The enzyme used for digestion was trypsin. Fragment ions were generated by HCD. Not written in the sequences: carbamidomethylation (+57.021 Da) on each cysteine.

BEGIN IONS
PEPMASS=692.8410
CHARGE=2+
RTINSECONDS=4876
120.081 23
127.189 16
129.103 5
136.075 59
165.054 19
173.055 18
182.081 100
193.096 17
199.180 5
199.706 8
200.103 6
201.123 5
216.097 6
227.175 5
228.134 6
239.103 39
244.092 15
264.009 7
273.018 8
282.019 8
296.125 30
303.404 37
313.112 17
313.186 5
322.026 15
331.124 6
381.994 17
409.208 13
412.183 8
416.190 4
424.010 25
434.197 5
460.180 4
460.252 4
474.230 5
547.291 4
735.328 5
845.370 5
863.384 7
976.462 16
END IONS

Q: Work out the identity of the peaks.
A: 120.081 [immonium F], 136.075 [immonium Y], 173.055 [b2], 182.081 [y1], 199.180 [int. II-CO], 200.103 [int. AQ], 216.097 [a3], 227.175 [int. II], 228.134 [int. IGG], 239.103 [y2], 244.092 [b3], 296.125 [y3], 313.112 [b4-H2O], 313.186 [int. AQI], 331.124 [b4], 409.208 [y4], 412.183 [b5-H2O], 460.252 [int. FAQI], 735.328 [b8], 845.370 [b9-H2O], 863.384 [b9], 976.462 [b10]

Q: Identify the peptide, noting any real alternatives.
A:
1. DGASVSFAQIIGGY - 99%